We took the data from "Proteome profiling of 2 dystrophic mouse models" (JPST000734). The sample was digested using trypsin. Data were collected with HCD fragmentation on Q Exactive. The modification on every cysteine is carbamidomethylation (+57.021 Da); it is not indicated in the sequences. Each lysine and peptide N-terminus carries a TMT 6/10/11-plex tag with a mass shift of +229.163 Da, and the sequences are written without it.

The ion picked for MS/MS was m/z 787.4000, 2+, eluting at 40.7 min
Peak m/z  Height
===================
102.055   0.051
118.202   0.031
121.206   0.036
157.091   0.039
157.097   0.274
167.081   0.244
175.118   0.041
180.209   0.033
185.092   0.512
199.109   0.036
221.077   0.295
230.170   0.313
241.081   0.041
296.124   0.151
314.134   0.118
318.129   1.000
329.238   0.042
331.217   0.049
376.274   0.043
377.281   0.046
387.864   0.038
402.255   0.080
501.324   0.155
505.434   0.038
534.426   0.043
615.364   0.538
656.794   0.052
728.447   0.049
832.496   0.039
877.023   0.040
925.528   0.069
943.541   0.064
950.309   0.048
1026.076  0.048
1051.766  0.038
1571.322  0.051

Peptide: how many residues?
The peptide is 13 residues long.

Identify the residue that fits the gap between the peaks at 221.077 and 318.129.
For a gap of 97.052, the match is proline (P), with residue mass 97.053.

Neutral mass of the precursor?
The value is 1572.785 Da, the product of (m/z − 1.00728) and 2.

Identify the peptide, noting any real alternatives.
TAVNISQPSEPSD (almost certain, 99%)

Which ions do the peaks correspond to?
221.077 [y2]; 318.129 [y3]; 331.217 [b1]; 402.255 [b2]; 501.324 [b3]; 615.364 [b4]; 728.447 [b5]; 943.541 [b7]; 925.528 [b7-H2O]; 157.097 [internal PS-CO]; 167.081 [internal PS-H2O]; 185.092 [internal PS]; 296.124 [internal PSE-H2O]; 314.134 [internal PSE]; 102.055 [immonium E]; 230.170 [tag ion]

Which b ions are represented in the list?
b1, b2, b3, b4, b5 and b7.

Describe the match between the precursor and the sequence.
The mass error is +1.3 ppm, as the calculated m/z is 787.3990.